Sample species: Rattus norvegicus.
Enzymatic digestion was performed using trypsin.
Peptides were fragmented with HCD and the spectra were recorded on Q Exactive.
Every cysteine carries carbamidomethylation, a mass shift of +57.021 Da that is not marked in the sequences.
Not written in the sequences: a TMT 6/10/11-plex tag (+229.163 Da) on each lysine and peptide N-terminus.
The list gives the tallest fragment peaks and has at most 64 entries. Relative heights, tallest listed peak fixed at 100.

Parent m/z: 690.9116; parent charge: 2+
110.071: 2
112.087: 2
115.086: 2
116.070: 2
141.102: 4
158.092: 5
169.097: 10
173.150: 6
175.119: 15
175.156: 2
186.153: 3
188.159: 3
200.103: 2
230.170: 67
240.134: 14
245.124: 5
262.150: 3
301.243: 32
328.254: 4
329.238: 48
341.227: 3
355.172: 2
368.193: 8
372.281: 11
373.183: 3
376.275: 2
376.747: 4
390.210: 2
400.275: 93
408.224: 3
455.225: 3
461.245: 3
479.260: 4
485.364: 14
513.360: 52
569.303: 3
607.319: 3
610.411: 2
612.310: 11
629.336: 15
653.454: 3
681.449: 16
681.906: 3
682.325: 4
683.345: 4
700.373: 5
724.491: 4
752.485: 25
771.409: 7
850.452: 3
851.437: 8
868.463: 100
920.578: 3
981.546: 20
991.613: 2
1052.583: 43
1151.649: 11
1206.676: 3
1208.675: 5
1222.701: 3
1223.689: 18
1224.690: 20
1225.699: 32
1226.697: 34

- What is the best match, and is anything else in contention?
  VALPAAPAAQSR, 99%

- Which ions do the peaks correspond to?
  112.087  imm R-NH3
141.102  int(PA-CO)
158.092  y1-NH3
169.097  int(PA)
175.119  y1
200.103  int(AQ)
230.170  cleaved tag
240.134  int(PAA)
245.124  y2-NH3
262.150  y2
301.243  a1
329.238  b1
368.193  int(PAAQ)
372.281  a2
373.183  y3-NH3
390.210  y3
400.275  b2
408.224  int(PAAPA)
455.225  int(PAAQS)
461.245  y4
479.260  int(PAAPAA)
485.364  a3
513.360  b3
610.411  b4
612.310  y6-NH3
629.336  y6
653.454  a5
681.449  b5
681.906  precursor-H2O^2
683.345  y7-NH3
700.373  y7
724.491  a6
752.485  b6
771.409  y8
850.452  y9-H2O
851.437  y9-NH3
868.463  y9
920.578  b8
981.546  y10
991.613  b9
1052.583  y11

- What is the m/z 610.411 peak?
  m/z 610.411 represents b4, namely the first 4 residues (VALP), charge 1+.

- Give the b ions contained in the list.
  b1, b2, b3, b4, b5, b6, b8 and b9.

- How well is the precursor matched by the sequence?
  Error -0.1 ppm vs. calculated m/z 690.9117.

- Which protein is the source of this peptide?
  Papilin, proteoglycan-like sulfated glycoprotein (Papln, D3ZD40), residues 1266 to 1277.